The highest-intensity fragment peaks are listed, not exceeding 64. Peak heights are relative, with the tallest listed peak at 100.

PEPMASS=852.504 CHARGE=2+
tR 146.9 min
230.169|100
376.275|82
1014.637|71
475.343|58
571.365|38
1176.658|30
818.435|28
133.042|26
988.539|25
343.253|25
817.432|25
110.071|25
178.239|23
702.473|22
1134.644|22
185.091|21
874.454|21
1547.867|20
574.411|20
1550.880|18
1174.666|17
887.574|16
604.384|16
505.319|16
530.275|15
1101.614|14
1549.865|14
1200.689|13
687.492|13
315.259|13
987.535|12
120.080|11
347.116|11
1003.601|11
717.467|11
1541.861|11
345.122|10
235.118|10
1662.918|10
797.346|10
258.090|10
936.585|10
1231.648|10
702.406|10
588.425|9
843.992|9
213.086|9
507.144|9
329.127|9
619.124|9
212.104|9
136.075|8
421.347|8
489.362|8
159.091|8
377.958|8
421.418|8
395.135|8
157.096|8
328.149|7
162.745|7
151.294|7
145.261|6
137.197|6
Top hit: [TMT6plex]-LLDMDGIIVEK[TMT6plex] (0.99)
Elemental formula: C71[13C]8H136N14[15N]2O22S | Monoisotopic mass: 1702.9945 Da | Bonds covered: 9 of 10 | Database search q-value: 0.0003 | Source protein: Eukaryotic translation initiation factor 3 subunit A (EIF3A, A0ABI7WQT7) | Protein positions: 341-351 | Taxon: Felis catus | Observed mass: 1702.993 Da | Stretches of unproven order: L2-D3
Fragment ions:
230.169|100 tag ion
376.275|82 y1
1014.637|71 ?
475.343|58 ?
571.365|38 b3
1176.658|30 ?
818.435|28 ?
133.042|26 ?
988.539|25 ?
343.253|25 b1
817.432|25 b5
110.071|25 ?
178.239|23 ?
702.473|22 ?
1134.644|22 ?
185.091|21 ?
874.454|21 b6
1547.867|20 ?
574.411|20 ?
1550.880|18 ?
1174.666|17 ?
887.574|16 y6
604.384|16 y3
505.319|16 y2
530.275|15 ?
1101.614|14 ?
1549.865|14 ?
1200.689|13 ?
687.492|13 ?
315.259|13 a1
987.535|12 b7
120.080|11 ?
347.116|11 ?
1003.601|11 ?
717.467|11 y4
1541.861|11 ?
345.122|10 ?
235.118|10 ?
1662.918|10 ?
797.346|10 ?
258.090|10 ?
936.585|10 ?
1231.648|10 y9-NH3
702.406|10 b4
588.425|9 ?
843.992|9 precursor-NH3++
213.086|9 ?
507.144|9 ?
329.127|9 ?
619.124|9 ?
212.104|9 ?
136.075|8 ?
421.347|8 ?
489.362|8 ?
159.091|8 ?
377.958|8 ?
421.418|8 ?
395.135|8 ?
157.096|8 ?
328.149|7 ?
162.745|7 ?
151.294|7 ?
145.261|6 ?
137.197|6 ?

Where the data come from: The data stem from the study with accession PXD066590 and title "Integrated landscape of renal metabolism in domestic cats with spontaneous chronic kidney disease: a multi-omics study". This sample is of Felis catus origin. Sample details: material: kidney cortex. Proteolysis: trypsin. The mass spectrometer used for acquisition was Orbitrap Fusion Lumos.